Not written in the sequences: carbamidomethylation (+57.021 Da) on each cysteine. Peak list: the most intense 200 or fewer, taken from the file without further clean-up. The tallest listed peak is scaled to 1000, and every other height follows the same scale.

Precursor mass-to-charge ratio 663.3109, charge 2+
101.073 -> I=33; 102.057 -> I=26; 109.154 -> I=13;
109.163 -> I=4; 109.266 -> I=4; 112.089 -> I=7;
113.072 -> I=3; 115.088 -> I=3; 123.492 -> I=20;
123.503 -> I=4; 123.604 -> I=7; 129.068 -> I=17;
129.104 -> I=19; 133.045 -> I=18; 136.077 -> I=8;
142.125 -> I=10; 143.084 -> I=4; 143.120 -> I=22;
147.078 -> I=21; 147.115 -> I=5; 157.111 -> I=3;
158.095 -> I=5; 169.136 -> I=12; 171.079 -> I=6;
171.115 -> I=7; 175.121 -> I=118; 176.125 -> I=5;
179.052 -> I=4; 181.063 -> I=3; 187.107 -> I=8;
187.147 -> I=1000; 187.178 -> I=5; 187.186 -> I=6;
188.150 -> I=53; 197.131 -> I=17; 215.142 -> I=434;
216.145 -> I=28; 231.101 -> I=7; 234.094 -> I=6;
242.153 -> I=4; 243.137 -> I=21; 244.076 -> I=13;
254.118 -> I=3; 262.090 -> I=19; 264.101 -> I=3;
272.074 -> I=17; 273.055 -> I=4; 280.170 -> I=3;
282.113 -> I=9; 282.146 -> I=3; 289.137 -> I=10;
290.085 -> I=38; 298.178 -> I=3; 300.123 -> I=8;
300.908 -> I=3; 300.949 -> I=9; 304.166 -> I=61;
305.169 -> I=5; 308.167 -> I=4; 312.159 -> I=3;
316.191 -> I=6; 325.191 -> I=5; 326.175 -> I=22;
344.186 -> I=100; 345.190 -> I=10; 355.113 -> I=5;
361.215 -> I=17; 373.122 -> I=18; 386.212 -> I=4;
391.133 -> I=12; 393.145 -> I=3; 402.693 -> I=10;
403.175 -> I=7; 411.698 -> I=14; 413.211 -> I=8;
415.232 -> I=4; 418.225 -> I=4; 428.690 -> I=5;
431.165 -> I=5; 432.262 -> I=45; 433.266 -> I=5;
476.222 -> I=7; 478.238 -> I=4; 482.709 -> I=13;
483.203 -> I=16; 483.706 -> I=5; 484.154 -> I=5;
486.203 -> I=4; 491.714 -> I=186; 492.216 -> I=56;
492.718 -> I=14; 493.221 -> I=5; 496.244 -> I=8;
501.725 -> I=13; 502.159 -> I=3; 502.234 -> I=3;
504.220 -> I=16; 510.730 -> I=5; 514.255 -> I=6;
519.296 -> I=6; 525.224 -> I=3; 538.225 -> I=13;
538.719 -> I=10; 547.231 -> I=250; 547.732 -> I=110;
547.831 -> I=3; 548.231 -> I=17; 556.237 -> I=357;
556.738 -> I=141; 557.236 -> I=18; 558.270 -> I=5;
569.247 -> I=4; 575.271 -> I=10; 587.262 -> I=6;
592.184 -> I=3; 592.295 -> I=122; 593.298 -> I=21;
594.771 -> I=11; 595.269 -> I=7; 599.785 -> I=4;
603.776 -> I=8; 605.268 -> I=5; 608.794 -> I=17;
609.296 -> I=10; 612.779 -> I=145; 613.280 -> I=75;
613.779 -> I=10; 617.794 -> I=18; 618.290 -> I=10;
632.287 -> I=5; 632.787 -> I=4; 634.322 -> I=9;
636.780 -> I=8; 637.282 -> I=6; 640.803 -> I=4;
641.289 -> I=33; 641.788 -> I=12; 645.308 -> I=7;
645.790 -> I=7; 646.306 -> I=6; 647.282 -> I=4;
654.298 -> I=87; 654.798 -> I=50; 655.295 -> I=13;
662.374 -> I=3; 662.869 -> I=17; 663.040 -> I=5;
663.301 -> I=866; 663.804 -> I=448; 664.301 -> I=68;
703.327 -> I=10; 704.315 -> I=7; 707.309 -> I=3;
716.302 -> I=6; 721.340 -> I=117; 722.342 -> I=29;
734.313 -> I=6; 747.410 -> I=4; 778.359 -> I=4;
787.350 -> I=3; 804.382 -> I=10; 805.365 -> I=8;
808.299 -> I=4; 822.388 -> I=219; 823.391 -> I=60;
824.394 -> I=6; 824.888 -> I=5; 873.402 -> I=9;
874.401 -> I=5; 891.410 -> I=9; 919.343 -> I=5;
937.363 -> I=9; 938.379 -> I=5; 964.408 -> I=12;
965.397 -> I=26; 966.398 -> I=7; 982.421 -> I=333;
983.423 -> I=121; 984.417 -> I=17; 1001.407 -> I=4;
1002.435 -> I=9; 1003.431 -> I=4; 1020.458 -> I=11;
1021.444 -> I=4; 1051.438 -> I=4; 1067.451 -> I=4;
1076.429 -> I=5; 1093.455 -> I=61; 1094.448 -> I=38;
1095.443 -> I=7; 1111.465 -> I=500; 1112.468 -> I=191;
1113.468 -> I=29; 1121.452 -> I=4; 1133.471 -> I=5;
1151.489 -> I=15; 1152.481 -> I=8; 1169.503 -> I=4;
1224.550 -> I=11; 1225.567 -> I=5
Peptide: TLECTECKER
Confidence in the match: probable, 90%
Not ruled out: nothing close
Modifications: only the fixed ones
Precursor error: +24.2 ppm
Intensity explained: 89%
Observed mass: 1324.607 Da
Termini: one end was not made by the enzyme
Annotated peaks:
immonium E 102.057
immonium R-NH3 112.089
immonium C(cam) 133.045
y1-H2O 157.111
y1-NH3 158.095
y1 175.121
y1 M+1 176.125
a2 187.147
a2 M+1 188.150
b2-H2O 197.131
b2 215.142
b2 M+1 216.145
internal TE 231.101
internal CT-CO 234.094
internal LE 243.137
internal CT-H2O 244.076
internal CT 262.090
internal EC-H2O 272.074
internal CK 289.137
internal EC 290.085
y2 304.166
y2 M+1 305.169
a3 316.191
b3-H2O 326.175
b3 344.186
b3 M+1 345.190
internal ECT-H2O 373.122
internal ECT 391.133
y6-H2O^2 402.693
y6^2 411.698
y3-NH3 415.232
y3 432.262
y3 M+1 433.266
a4 476.222
y7-H2O^2 482.709
y7-NH3^2 483.203
y7-NH3^2 M+1 483.706
b4-H2O 486.203
y7^2 491.714
y7^2 M+1 492.216
y7^2 M+2 492.718
y7^2 M+3 493.221
b4 504.220
y8-H2O^2 547.231
y8-H2O^2 M+1 547.732
y8-H2O^2 M+2 548.231
y8^2 556.237
y8^2 M+1 556.738
y8^2 M+2 557.236
y4-NH3 575.271
b5-H2O 587.262
y4 592.295
y4 M+1 593.298
y9-H2O^2 603.776
b5 605.268
y9^2 612.779
y9^2 M+1 613.280
y9^2 M+2 613.779
prec-H2O^2 654.298
prec-H2O^2 M+1 654.798
prec-H2O^2 M+2 655.295
prec^2 663.301
prec^2 M+1 663.804
prec^2 M+2 664.301
y5-H2O 703.327
y5-NH3 704.315
b6-H2O 716.302
y5 721.340
y5 M+1 722.342
b6 734.313
y6-H2O 804.382
y6-NH3 805.365
y6 822.388
y6 M+1 823.391
y6 M+2 824.394
y7-H2O 964.408
y7-NH3 965.397
y7-NH3 M+1 966.398
y7 982.421
y7 M+1 983.423
y7 M+2 984.417
y8-H2O 1093.455
y8 1111.465
y8 M+1 1112.468
y8 M+2 1113.468
b9-H2O 1133.471
b9 1151.489
y9 1224.550

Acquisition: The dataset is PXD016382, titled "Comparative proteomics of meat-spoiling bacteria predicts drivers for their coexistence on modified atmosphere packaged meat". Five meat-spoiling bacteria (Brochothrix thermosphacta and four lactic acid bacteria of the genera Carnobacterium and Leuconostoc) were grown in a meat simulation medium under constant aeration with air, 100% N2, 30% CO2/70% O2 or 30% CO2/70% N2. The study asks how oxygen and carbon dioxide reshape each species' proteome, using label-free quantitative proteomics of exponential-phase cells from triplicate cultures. The sample: material: bacterial cells; medium: meat simulation medium; time: exponential growth phase. Cleaved with trypsin. The mass spectrometer used was Q Exactive HF-X, with HCD as the fragmentation method.